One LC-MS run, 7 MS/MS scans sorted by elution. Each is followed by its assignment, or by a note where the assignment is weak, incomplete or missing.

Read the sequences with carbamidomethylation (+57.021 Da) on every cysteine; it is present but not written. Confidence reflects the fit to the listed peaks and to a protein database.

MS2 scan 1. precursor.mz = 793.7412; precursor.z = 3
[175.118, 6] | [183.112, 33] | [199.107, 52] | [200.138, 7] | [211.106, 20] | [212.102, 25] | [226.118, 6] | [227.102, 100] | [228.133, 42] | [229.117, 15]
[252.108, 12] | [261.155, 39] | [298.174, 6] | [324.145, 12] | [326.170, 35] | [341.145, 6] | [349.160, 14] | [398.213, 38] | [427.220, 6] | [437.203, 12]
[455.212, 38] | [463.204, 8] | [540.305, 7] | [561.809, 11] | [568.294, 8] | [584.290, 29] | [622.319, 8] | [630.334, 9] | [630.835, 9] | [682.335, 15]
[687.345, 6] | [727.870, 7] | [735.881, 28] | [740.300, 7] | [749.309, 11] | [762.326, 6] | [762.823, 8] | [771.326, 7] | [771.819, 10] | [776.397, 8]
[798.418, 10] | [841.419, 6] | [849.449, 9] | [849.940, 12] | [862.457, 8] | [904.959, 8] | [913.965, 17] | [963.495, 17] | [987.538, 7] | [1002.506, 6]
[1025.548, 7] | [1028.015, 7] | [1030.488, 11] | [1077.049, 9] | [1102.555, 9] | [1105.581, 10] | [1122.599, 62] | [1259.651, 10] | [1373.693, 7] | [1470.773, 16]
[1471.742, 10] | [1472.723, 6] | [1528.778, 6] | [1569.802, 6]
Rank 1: INPEVEINPNHPNLTIWHNK
ID confidence: 99%
Formula: C107H163N31O31; Precursor mass error: -4.8 ppm; Protein: Pyruvate:ferredoxin oxidoreductase delta subunit (PorD) (porD, A0A0K2G8I3); Order not shown by the fragments: I1-N2, I7-N8, N13-L14, T15-I16, N19-K20
Assigned peaks:
[175.118, 6] [unassigned] | [183.112, 33] [unassigned] | [199.107, 52] [internal PE-CO] | [200.138, 7] [a2+] | [211.106, 20] [b2-NH3+] | [212.102, 25] [internal NP] | [226.118, 6] [unassigned] | [227.102, 100] [internal PE] | [228.133, 42] [b2+] | [229.117, 15] [internal EV]
[252.108, 12] [internal NH] | [261.155, 39] [y2+] | [298.174, 6] [unassigned] | [324.145, 12] [internal WH] | [326.170, 35] [internal PEV] | [341.145, 6] [internal NPE] | [349.160, 14] [internal PNH] | [398.213, 38] [y3+] | [427.220, 6] [unassigned] | [437.203, 12] [b4-NH3+]
[455.212, 38] [internal PEVE] | [463.204, 8] [internal NPNH] | [540.305, 7] [unassigned] | [561.809, 11] [y9++] | [568.294, 8] [internal PEVEI] | [584.290, 29] [y4+] | [622.319, 8] [unassigned] | [630.334, 9] [y10++] | [630.835, 9] [y10++ isotope] | [682.335, 15] [b6+]
[687.345, 6] [y11++] | [727.870, 7] [unassigned] | [735.881, 28] [y12++] | [740.300, 7] [unassigned] | [749.309, 11] [unassigned] | [762.326, 6] [unassigned] | [762.823, 8] [unassigned] | [771.326, 7] [unassigned] | [771.819, 10] [unassigned] | [776.397, 8] [unassigned]
[798.418, 10] [y6+] | [841.419, 6] [unassigned] | [849.449, 9] [y14++] | [849.940, 12] [unassigned] | [862.457, 8] [unassigned] | [904.959, 8] [y15-H2O++] | [913.965, 17] [y15++] | [963.495, 17] [y16++] | [987.538, 7] [unassigned] | [1002.506, 6] [unassigned]
[1025.548, 7] [y8+] | [1028.015, 7] [y17++] | [1030.488, 11] [unassigned] | [1077.049, 9] [unassigned] | [1102.555, 9] [b10-H2O+] | [1105.581, 10] [y9-NH3+] | [1122.599, 62] [y9+] | [1259.651, 10] [y10+] | [1373.693, 7] [y11+] | [1470.773, 16] [y12+]
[1471.742, 10] [unassigned] | [1472.723, 6] [unassigned] | [1528.778, 6] [unassigned] | [1569.802, 6] [unassigned]

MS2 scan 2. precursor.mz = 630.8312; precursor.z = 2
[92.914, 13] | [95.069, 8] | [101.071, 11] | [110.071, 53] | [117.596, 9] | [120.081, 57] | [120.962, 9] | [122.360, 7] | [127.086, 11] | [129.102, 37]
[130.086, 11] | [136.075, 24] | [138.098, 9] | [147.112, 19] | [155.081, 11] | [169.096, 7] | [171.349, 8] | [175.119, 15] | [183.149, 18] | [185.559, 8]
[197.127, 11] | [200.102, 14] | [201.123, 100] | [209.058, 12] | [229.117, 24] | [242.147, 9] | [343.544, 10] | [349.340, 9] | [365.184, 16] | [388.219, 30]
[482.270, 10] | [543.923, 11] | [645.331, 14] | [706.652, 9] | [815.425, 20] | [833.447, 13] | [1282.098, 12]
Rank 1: DIAQQLNISMK
ID confidence: 90%
Formula: C53H93N15O18S; Precursor mass error: -5.2 ppm; Protein: Response regulator, LuxR family (NITMOv2_2539, A0A0K2GED7); Order not shown by the fragments: D1-I2, A3-Q4, Q5-I8, S9-M10
Assigned peaks:
[92.914, 13] [unassigned] | [95.069, 8] [unassigned] | [101.071, 11] [immonium Q] | [110.071, 53] [unassigned] | [117.596, 9] [unassigned] | [120.081, 57] [unassigned] | [120.962, 9] [unassigned] | [122.360, 7] [unassigned] | [127.086, 11] [unassigned] | [129.102, 37] [y1-H2O+]
[130.086, 11] [y1-NH3+] | [136.075, 24] [unassigned] | [138.098, 9] [unassigned] | [147.112, 19] [y1+] | [155.081, 11] [unassigned] | [169.096, 7] [unassigned] | [171.349, 8] [unassigned] | [175.119, 15] [unassigned] | [183.149, 18] [unassigned] | [185.559, 8] [unassigned]
[197.127, 11] [unassigned] | [200.102, 14] [unassigned] | [201.123, 100] [a2+] | [209.058, 12] [unassigned] | [229.117, 24] [b2+] | [242.147, 9] [unassigned] | [343.544, 10] [unassigned] | [349.340, 9] [unassigned] | [365.184, 16] [y3+] | [388.219, 30] [unassigned]
[482.270, 10] [unassigned] | [543.923, 11] [unassigned] | [645.331, 14] [unassigned] | [706.652, 9] [unassigned] | [815.425, 20] [unassigned] | [833.447, 13] [y7+] | [1282.098, 12] [unassigned]

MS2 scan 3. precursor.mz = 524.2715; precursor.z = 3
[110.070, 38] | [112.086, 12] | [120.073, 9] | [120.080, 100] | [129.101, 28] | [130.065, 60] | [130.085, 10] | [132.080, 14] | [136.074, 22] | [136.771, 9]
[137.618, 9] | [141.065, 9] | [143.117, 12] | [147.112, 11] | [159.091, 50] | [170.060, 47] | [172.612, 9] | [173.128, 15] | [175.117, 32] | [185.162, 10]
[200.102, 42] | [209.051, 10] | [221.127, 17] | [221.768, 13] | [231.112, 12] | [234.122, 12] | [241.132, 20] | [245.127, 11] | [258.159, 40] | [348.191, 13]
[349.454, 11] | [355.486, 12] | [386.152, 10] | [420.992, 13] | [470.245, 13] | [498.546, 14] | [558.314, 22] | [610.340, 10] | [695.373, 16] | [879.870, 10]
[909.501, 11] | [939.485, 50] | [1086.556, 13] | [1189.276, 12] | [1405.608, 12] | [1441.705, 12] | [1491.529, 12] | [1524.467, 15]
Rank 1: WVAQFPFHFHVR
ID confidence: 90%
Formula: C79H103N21O14; Precursor mass error: -4.2 ppm; Protein: Methyltransferase type 11 domain-containing protein (NITMOv2_3505, A0A0K2GH13); Order not shown by the fragments: W1-Q4, P6-F7, F9-V11
Assigned peaks:
[110.070, 38] [immonium H] | [112.086, 12] [immonium R-NH3] | [120.073, 9] [unassigned] | [120.080, 100] [immonium F] | [129.101, 28] [unassigned] | [130.065, 60] [unassigned] | [130.085, 10] [unassigned] | [132.080, 14] [unassigned] | [136.074, 22] [unassigned] | [136.771, 9] [unassigned]
[137.618, 9] [unassigned] | [141.065, 9] [unassigned] | [143.117, 12] [unassigned] | [147.112, 11] [unassigned] | [159.091, 50] [immonium W] | [170.060, 47] [unassigned] | [172.612, 9] [unassigned] | [173.128, 15] [unassigned] | [175.117, 32] [y1+] | [185.162, 10] [unassigned]
[200.102, 42] [internal AQ] | [209.051, 10] [unassigned] | [221.127, 17] [unassigned] | [221.768, 13] [unassigned] | [231.112, 12] [unassigned] | [234.122, 12] [unassigned] | [241.132, 20] [unassigned] | [245.127, 11] [internal FP] | [258.159, 40] [a2+] | [348.191, 13] [y5++]
[349.454, 11] [unassigned] | [355.486, 12] [unassigned] | [386.152, 10] [unassigned] | [420.992, 13] [unassigned] | [470.245, 13] [y7++] | [498.546, 14] [unassigned] | [558.314, 22] [y4+] | [610.340, 10] [unassigned] | [695.373, 16] [y5+] | [879.870, 10] [unassigned]
[909.501, 11] [unassigned] | [939.485, 50] [y7+] | [1086.556, 13] [y8+] | [1189.276, 12] [unassigned] | [1405.608, 12] [unassigned] | [1441.705, 12] [unassigned] | [1491.529, 12] [unassigned] | [1524.467, 15] [unassigned]

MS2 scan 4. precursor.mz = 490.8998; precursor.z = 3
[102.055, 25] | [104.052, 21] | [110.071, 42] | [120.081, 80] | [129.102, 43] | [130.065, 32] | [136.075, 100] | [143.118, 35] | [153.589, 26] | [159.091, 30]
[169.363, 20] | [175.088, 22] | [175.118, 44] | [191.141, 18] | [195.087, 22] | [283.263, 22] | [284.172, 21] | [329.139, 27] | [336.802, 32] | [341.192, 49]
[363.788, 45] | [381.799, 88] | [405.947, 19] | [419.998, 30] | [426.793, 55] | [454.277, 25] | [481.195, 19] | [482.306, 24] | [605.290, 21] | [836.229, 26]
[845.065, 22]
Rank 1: M(ox)FWMLEYLGHK
ID confidence: 50%
Also possible: MFWM(ox)LEYLGHK, probability 35%
Protein: Sulfurtransferase (NITMOv2_3597, A0A0K2GGM9)
Assigned peaks (first sequence):
[102.055, 25] [immonium E] | [104.052, 21] [immonium M] | [110.071, 42] [immonium H] | [120.081, 80] [immonium F] | [129.102, 43] [y1-H2O+] | [130.065, 32] [unassigned] | [136.075, 100] [immonium Y] | [143.118, 35] [unassigned] | [153.589, 26] [unassigned] | [159.091, 30] [immonium W]
[169.363, 20] [unassigned] | [175.088, 22] [unassigned] | [175.118, 44] [unassigned] | [191.141, 18] [unassigned] | [195.087, 22] [unassigned] | [283.263, 22] [unassigned] | [284.172, 21] [y2+] | [329.139, 27] [unassigned] | [336.802, 32] [unassigned] | [341.192, 49] [y3+]
[363.788, 45] [unassigned] | [381.799, 88] [unassigned] | [405.947, 19] [unassigned] | [419.998, 30] [unassigned] | [426.793, 55] [unassigned] | [454.277, 25] [y4+] | [481.195, 19] [b3+] | [482.306, 24] [unassigned] | [605.290, 21] [unassigned] | [836.229, 26] [unassigned]
[845.065, 22] [unassigned]

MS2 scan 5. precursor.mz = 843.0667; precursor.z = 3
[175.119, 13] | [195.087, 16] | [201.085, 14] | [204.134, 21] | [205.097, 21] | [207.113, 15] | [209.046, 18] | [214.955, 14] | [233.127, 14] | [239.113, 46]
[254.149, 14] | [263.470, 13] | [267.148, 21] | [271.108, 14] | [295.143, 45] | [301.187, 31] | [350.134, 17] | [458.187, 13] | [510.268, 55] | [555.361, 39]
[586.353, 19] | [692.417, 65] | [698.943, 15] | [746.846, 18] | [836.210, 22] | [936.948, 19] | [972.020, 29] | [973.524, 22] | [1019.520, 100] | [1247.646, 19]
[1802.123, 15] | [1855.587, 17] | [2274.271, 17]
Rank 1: FGAEEAQLEASFDIPDDHPVLAR
ID confidence: 90%
Formula: C112H167N29O38; Precursor mass error: -9.7 ppm; Protein: DNA repair protein RecN (recN, A0A0K2GA97); Order not shown by the fragments: F1-G2, A3-F12, D13-I14, P15-D17, P19-A22
Assigned peaks:
[175.119, 13] [y1+] | [195.087, 16] [unassigned] | [201.085, 14] [unassigned] | [204.134, 21] [unassigned] | [205.097, 21] [b2+] | [207.113, 15] [unassigned] | [209.046, 18] [unassigned] | [214.955, 14] [unassigned] | [233.127, 14] [unassigned] | [239.113, 46] [unassigned]
[254.149, 14] [unassigned] | [263.470, 13] [unassigned] | [267.148, 21] [unassigned] | [271.108, 14] [unassigned] | [295.143, 45] [unassigned] | [301.187, 31] [unassigned] | [350.134, 17] [internal SFD] | [458.187, 13] [internal EEAQ] | [510.268, 55] [y9++] | [555.361, 39] [y5+]
[586.353, 19] [unassigned] | [692.417, 65] [y6+] | [698.943, 15] [unassigned] | [746.846, 18] [unassigned] | [836.210, 22] [unassigned] | [936.948, 19] [unassigned] | [972.020, 29] [unassigned] | [973.524, 22] [unassigned] | [1019.520, 100] [y9+] | [1247.646, 19] [y11+]
[1802.123, 15] [unassigned] | [1855.587, 17] [unassigned] | [2274.271, 17] [unassigned]

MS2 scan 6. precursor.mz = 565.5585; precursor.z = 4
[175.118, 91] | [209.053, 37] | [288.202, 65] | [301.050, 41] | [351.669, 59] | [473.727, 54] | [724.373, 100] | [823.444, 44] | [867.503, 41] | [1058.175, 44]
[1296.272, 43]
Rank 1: AARPAGAEVVDQLNTLIHDIR
ID confidence: 90%
Formula: C97H163N31O31; Precursor mass error: -3.6 ppm; Protein: histidine kinase (NITMOv2_0515, A0A0K2G7L0); Order not shown by the fragments: A1-E8, V10-N14, T15-D19
Assigned peaks:
[175.118, 91] [y1+] | [209.053, 37] [unassigned] | [288.202, 65] [y2+] | [301.050, 41] [unassigned] | [351.669, 59] [unassigned] | [473.727, 54] [unassigned] | [724.373, 100] [b8+] | [823.444, 44] [b9+] | [867.503, 41] [y7+] | [1058.175, 44] [unassigned]
[1296.272, 43] [unassigned]

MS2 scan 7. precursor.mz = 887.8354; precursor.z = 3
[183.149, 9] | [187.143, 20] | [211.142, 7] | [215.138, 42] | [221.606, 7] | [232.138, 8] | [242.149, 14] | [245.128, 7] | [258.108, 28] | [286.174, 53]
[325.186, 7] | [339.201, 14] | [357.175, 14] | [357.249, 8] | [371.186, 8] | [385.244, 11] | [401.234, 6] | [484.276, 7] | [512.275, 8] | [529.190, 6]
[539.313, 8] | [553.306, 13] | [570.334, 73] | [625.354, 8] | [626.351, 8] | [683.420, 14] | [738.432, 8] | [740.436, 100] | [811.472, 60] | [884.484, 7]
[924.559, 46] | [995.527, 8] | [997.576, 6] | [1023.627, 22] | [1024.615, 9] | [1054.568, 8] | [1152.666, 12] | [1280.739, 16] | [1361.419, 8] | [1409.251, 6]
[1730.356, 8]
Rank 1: TLAVATSPLTAELIQEVIAGLPIQGR
ID confidence: 90%
Formula: C119H205N31O37; Precursor mass error: -10.1 ppm; Protein: Uncharacterized protein (NITMOv2_2530, A0A0K2GDC5); Order not shown by the fragments: T1-L2, A5-I14, P22-Q24, G25-R26
Assigned peaks:
[183.149, 9] [internal PL-CO] | [187.143, 20] [a2+] | [211.142, 7] [internal PL] | [215.138, 42] [b2+] | [221.606, 7] [unassigned] | [232.138, 8] [y2+] | [242.149, 14] [internal IQ] | [245.128, 7] [unassigned] | [258.108, 28] [internal QE] | [286.174, 53] [b3+]
[325.186, 7] [unassigned] | [339.201, 14] [internal PIQ] | [357.175, 14] [internal QEV] | [357.249, 8] [a4+] | [371.186, 8] [unassigned] | [385.244, 11] [b4+] | [401.234, 6] [unassigned] | [484.276, 7] [internal ELIQ] | [512.275, 8] [unassigned] | [529.190, 6] [unassigned]
[539.313, 8] [b6-H2O+] | [553.306, 13] [y5-NH3+] | [570.334, 73] [y5+] | [625.354, 8] [internal PLTAEL] | [626.351, 8] [b7-H2O+] | [683.420, 14] [y6+] | [738.432, 8] [unassigned] | [740.436, 100] [y7+] | [811.472, 60] [y8+] | [884.484, 7] [unassigned]
[924.559, 46] [y9+] | [995.527, 8] [unassigned] | [997.576, 6] [unassigned] | [1023.627, 22] [y10+] | [1024.615, 9] [unassigned] | [1054.568, 8] [unassigned] | [1152.666, 12] [y11+] | [1280.739, 16] [y12+] | [1361.419, 8] [unassigned] | [1409.251, 6] [unassigned]
[1730.356, 8] [unassigned]

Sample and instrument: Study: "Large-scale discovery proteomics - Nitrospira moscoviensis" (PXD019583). Sample origin: Nitrospira moscoviensis. Sample details: run type: fraction series; strain: M-1; genome: NZ_CP011801.1; material: cells; medium: NOB mineral salts medium with nitrite; setting: membrane bioreactor, steady state; extract: soluble protein fraction, high pH reversed-phase fractionated; fraction: high pH fraction 8. The sample was digested using trypsin. The measurements were made on Q Exactive.